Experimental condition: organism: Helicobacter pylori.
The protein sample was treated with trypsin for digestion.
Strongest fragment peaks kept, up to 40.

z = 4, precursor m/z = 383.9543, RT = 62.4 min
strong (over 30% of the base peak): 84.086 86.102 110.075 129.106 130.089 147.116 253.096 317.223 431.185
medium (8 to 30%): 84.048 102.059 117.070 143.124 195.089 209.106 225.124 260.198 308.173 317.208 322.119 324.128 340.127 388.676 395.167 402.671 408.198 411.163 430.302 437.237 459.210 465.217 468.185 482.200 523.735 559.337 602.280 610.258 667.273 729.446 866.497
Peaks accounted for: 147.116: y1 +K, 260.198: y2 +L, 317.223: y3 +G, 430.302: y4 +L, 559.337: y5 +E, 729.446: y7 +GI, 866.497: y8 +H, 468.185: b5, 667.273: b7 +AQ, 402.671: b8^2 +H, 431.185: b9^2 +G, 308.173: internal HGI, 324.128: internal DHA, 340.127: internal SDH, 395.167: internal DHAA, 408.198: internal HAAQ, 411.163: internal SDHA
What it could be: {"GSDHAAQHGIELGLK": "99%"}
Modifications: none | Elemental formula: C65H105N21O22 | Calculated monoisotopic mass: 1531.7743 Da | Share of listed intensity explained: 38% | Bonds covered: 9 of 14 | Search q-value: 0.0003